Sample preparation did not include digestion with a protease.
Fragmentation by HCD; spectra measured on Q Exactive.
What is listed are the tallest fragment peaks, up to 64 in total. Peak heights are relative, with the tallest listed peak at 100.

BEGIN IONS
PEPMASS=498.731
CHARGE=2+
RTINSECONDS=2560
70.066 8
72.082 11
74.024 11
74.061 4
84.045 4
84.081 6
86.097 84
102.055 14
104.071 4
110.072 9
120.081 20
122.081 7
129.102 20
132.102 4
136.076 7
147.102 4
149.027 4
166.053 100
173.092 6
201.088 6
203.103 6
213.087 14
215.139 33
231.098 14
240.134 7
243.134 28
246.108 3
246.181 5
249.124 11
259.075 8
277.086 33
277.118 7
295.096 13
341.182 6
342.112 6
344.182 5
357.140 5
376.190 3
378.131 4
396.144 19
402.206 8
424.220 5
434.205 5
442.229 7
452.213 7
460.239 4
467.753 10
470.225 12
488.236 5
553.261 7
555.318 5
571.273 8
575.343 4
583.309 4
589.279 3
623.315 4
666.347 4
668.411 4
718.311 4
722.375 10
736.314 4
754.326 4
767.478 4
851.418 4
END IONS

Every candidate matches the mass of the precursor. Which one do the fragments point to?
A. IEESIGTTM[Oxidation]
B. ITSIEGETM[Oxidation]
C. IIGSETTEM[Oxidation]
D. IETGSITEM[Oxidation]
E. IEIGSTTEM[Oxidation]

IETGSITEM[Oxidation], option D. Tally of matched b and y ions: 3 for A, 3 for B, 3 for C, 7 for D and 5 for E.

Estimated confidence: 99%
Fragment assignments: y(1) 166.053; y(2) 295.096; y(3) 396.144; y(7) 754.326; b(2) 243.134; b(3) 344.182; b(5) 488.236; y(2)-CH4SO 231.098; y(2)-H2O 277.086; y(3)-H2O 378.131; y(6)-CH4SO 589.279; y(7)-H2O 736.314; b(5)-H2O 470.225; b(6)-H2O 583.309; a(2) 215.139; a(5) 460.239; int. TGS 246.108; imm(T) 74.061; imm(E-H2O) 84.045; imm(L/I) 86.097; imm(E) 102.055